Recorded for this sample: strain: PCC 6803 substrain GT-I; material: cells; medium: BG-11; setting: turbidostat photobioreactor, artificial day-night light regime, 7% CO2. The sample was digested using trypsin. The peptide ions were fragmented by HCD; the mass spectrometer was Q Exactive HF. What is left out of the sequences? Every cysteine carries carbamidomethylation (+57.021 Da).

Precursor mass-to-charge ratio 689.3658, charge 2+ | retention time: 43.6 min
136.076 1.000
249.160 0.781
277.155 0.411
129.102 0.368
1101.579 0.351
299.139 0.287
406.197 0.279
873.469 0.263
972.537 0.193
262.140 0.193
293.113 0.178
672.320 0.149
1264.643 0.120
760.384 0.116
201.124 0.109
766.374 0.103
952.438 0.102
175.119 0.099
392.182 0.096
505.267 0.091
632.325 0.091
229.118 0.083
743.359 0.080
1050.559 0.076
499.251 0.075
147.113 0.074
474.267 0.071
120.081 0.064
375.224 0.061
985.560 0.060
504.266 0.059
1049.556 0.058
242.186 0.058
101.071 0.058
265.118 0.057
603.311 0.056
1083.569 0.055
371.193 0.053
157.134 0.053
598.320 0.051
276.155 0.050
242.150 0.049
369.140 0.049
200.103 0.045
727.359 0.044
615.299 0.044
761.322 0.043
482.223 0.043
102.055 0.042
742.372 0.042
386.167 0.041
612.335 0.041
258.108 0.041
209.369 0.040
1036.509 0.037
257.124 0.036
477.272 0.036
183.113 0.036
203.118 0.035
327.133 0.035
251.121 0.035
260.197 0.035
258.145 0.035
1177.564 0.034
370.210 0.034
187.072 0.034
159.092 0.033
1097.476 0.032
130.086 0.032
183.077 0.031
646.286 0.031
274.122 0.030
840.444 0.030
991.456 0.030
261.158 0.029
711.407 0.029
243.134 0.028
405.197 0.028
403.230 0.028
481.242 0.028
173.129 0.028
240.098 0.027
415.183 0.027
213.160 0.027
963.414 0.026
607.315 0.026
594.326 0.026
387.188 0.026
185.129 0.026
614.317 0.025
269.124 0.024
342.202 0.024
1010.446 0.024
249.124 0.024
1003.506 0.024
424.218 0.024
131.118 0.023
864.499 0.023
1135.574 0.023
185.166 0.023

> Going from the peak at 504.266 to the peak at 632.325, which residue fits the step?
The peaks are 128.059 apart, matching glutamine (Q) with residue mass 128.059.

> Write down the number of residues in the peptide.
11 amino acid residues.

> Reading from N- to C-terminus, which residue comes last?
That is aspartate (D).

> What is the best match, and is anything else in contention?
{"IYEVLQQELKD": "high"}

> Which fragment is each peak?
136.076 = Y immonium | 249.160 = a(2) | 277.155 = b(2) | 1101.579 = y(9) | 406.197 = b(3) | 873.469 = y(7) | 972.537 = y(8) | 262.140 = y(2) | 293.113 = internal YE | 1264.643 = y(10) | 760.384 = y(6) | 201.124 = internal EV-CO | 392.182 = internal YEV | 505.267 = b(4) | 632.325 = y(5) | 229.118 = internal EV | 743.359 = y(6)-NH3 | 499.251 = internal LQQE | 375.224 = y(3) | 504.266 = y(4) | 242.186 = internal LK | 101.071 = Q immonium | 265.118 = internal YE-CO | 1083.569 = y(9)-H2O | 371.193 = internal QEL | 242.150 = internal LQ | 615.299 = y(5)-NH3 | 102.055 = E immonium | 742.372 = y(6)-H2O | 386.167 = internal QQE | 258.108 = internal QE | 257.124 = internal QQ | 477.272 = a(4) | 370.210 = internal LQQ | 243.134 = internal EL | 240.098 = internal QE-H2O | 213.160 = internal VL | 614.317 = y(5)-H2O | 342.202 = internal EVL | 1003.506 = b(8) | 185.166 = internal VL-CO

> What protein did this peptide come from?
Slr0569 protein (slr0569, Q55395), residues 487 to 497.

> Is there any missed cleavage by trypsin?
1: after K10.